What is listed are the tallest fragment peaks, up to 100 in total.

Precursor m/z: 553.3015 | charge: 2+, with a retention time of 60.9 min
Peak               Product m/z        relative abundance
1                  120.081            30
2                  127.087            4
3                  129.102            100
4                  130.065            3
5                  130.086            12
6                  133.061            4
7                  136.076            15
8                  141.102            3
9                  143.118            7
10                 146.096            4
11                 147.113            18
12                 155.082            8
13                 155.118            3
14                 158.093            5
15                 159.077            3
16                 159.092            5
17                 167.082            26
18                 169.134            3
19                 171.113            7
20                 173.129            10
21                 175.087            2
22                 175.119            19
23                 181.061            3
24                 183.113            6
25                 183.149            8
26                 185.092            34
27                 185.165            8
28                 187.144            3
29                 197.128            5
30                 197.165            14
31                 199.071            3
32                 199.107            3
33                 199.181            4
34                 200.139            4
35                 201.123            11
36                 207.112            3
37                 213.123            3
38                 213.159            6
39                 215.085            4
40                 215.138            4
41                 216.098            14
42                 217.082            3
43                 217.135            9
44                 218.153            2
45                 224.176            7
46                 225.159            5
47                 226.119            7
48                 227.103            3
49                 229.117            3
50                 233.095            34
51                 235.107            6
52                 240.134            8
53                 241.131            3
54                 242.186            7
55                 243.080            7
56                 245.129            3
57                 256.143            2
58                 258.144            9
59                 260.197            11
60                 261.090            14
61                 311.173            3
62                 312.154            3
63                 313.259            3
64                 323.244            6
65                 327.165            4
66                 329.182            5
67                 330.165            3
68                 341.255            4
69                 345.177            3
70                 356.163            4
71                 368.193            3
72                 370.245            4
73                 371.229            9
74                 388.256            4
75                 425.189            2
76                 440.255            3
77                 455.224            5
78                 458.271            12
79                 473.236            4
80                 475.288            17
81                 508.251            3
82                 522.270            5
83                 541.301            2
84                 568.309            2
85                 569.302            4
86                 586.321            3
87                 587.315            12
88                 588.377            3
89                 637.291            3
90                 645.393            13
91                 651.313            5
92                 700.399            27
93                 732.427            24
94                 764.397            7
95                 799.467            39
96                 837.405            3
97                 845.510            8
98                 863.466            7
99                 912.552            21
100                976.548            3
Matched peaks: y1 at 147.113; y2 at 260.197; y3 at 388.256; y4 at 475.288; y5 at 588.377; y6 at 645.393; y7 at 732.427; y8 at 845.510; y9 at 976.548; b2 at 261.090; y1-18 at 129.102; y1-17 at 130.086; y2-18 at 242.186; y3-18 at 370.245; y3-17 at 371.229; b2-18 at 243.080; b3-18 at 356.163; a2 at 233.095; LSG-18 internal at 240.134; LSG internal at 258.144; LSQ-18 internal at 311.173; LSQ internal at 329.182; SGLS internal at 345.177
Candidates:
  EMLSGLSQLK (confidence 0.99)
PTMs: none
Molecular formula: C47H84N12O16S
Intensity explained: 37%
Source protein: Peptidase, M16 family (TDE_1865, Q73LJ7)
Residues: 718-727
Order taken from the database: none

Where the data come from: Material from Treponema denticola ATCC 35405 was analysed. Experimental condition: strain: ATCC 35405. The digesting enzyme was trypsin. Tandem mass spectra were obtained on Q Exactive.